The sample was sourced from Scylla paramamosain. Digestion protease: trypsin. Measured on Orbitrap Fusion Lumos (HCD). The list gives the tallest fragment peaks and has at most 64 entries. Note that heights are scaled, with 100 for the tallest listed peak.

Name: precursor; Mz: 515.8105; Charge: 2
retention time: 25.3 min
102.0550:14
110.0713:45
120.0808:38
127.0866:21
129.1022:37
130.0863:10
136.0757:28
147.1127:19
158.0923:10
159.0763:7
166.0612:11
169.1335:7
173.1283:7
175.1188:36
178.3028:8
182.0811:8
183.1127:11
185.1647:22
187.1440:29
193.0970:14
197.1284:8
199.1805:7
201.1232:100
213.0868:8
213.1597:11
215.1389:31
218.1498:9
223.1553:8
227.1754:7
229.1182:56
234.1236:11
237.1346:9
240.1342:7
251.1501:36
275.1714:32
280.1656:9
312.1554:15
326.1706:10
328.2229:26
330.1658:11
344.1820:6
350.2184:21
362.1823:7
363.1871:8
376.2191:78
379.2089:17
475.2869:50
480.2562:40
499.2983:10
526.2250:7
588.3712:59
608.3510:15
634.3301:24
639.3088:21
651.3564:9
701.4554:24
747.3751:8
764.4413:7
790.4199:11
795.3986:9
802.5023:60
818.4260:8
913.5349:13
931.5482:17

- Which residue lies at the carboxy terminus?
  K (lysine).

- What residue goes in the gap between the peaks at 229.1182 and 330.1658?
  With a residue mass of 101.0477, threonine (T) matches the gap of 101.0476.

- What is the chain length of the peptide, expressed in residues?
  Peptide length = 10 residues.

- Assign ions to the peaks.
  y1 = 147.1127; y2 = 218.1498; y3 = 275.1714; y4 = 376.2191; y5 = 475.2869; y6 = 588.3712; y7 = 701.4554; y8 = 802.5023; y9 = 931.5482; b2 = 229.1182; b3 = 330.1658; y1-H2O = 129.1022; y1-NH3 = 130.0863; y9-H2O = 913.5349; b3-H2O = 312.1554; a2 = 201.1232; int. TG = 159.0763; int. LV-CO = 185.1647; int. TL-CO = 187.1440; int. TL-H2O = 197.1284; int. LL-CO = 199.1805; int. LV = 213.1597; int. TL = 215.1389; int. LL = 227.1754; int. ETL-H2O = 326.1706; int. TLL = 328.2229; int. ETL = 344.1820; imm(E) = 102.0550

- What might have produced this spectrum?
  VETLLVTGAK - 0.99

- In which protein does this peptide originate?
  N-myc downstream regulated (O3P69_004730, A0AAW0UAY8), residues 231 to 240.

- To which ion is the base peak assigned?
  m/z: 201.1232 | Ion: a2 | Description: the first 2 residues (VE), charge 1+, minus CO

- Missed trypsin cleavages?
  No.

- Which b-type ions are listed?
  b2 and b3.